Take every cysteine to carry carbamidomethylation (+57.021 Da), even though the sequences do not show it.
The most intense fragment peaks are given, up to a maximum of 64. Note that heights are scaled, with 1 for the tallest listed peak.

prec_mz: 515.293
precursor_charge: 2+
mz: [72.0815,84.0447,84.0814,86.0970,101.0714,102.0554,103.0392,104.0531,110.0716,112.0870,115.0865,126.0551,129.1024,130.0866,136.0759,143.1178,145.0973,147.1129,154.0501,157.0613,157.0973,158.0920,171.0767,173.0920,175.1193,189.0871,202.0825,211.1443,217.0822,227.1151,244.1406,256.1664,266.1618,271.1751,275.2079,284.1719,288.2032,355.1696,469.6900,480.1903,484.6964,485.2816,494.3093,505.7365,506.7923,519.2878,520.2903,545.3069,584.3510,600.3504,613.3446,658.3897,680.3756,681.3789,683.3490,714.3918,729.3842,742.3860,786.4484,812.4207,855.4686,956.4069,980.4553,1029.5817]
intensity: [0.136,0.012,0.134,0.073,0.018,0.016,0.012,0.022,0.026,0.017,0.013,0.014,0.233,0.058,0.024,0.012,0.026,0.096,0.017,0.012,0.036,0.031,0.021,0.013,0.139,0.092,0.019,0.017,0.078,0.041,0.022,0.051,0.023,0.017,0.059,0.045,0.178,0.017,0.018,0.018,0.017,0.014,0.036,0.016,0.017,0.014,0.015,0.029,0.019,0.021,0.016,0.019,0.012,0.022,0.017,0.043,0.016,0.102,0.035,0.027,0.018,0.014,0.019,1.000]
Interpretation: SRQIQELR 99%
PTMs: none
Molecular formula: C42H76N16O14
Theoretical neutral mass: 1028.5727 Da
Backbone bonds with an ion: 6 of 7
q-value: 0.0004
Protein match: Lysine--tRNA ligase, cytoplasmic (KRS1, P15180)
Protein's organism: Saccharomyces cerevisiae
Order not shown by the fragments: S1-R2
Peaks accounted for: y1 +R at 175.12, y2 +L at 288.20, y4 +QE at 545.31, y5 +I at 658.39, y6 +Q at 786.45, b2 +SR at 244.14, b4 +QI at 485.28, b5 +Q at 613.34, b6 +E at 742.39, b7 +L at 855.47, y1-17 at 158.09, y2-17 at 271.18, b2-17 at 227.12, b3-17 at 355.17, a6 at 714.39, parent at 1029.58, imm(E-18) at 84.04, imm(L/I) at 86.10, imm(Q) at 101.07, imm(E) at 102.06, imm(R-17) at 112.09

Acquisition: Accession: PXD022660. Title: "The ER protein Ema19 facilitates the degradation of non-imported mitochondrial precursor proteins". Species in the dataset: Chlamydomonas reinhardtii and Saccharomyces cerevisiae. The sample: material: cell lysate; medium: full medium with 2% glucose; extract: GFP-Trap co-immunoprecipitation, on-bead tryptic digest. The peptides result from digestion with trypsin. The spectra were recorded on Q Exactive HF. Peaks come from MaxQuant's processed lists, in which most multiply charged fragments are given as 1+.